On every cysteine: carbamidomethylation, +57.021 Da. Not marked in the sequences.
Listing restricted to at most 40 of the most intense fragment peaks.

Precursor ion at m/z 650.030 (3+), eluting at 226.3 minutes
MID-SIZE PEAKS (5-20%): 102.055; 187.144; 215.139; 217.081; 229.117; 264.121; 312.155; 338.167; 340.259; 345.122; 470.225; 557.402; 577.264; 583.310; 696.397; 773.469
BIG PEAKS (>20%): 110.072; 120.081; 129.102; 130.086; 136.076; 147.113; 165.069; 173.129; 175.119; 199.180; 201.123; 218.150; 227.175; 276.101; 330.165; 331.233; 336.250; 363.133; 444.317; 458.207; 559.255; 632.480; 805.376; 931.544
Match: M(+15.99)QSLTLDVLGTSELLLAK
Estimated probability: 99%
Mods: oxidation on M1
Intensity explained: 65%
From protein: Arf-GAP with SH3 domain, ANK repeat and PH domain-containing protein 2 (ASAP2, O43150)
Position in protein: 473-490
Protein's organism: Homo sapiens
Precursor neutral mass: 1947.068 Da
Fragment ions: 102.055 (immonium E) | 129.102 (y1-H2O) | 130.086 (y1-NH3) | 147.113 (y1) | 187.144 (internal LT-CO) | 199.180 (internal LL-CO) | 201.123 (y2-NH3) | 215.139 (internal LT) | 217.081 (internal SE) | 218.150 (y2) | 227.175 (internal LL) | 229.117 (internal LD) | 276.101 (b2) | 312.155 (internal TLD-H2O) | 330.165 (internal TLD) | 331.233 (y3) | 340.259 (internal LLL) | 345.122 (b3-H2O) | 363.133 (b3) | 444.317 (y4) | 458.207 (b4-H2O) | 557.402 (y5) | 559.255 (b5-H2O) | 577.264 (b5) | 773.469 (y7) | 805.376 (b7) | 931.544 (y9)

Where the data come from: Species sampled: Homo sapiens. The sample: strain: HUVEC (primary human umbilical vein endothelial cells); material: endothelial cells; treatment: interleukin 1-beta; extract: cytoplasmic fraction; method: Q Exactive, data-dependent acquisition, label-free. Digestion: trypsin. Fragmentation method: HCD.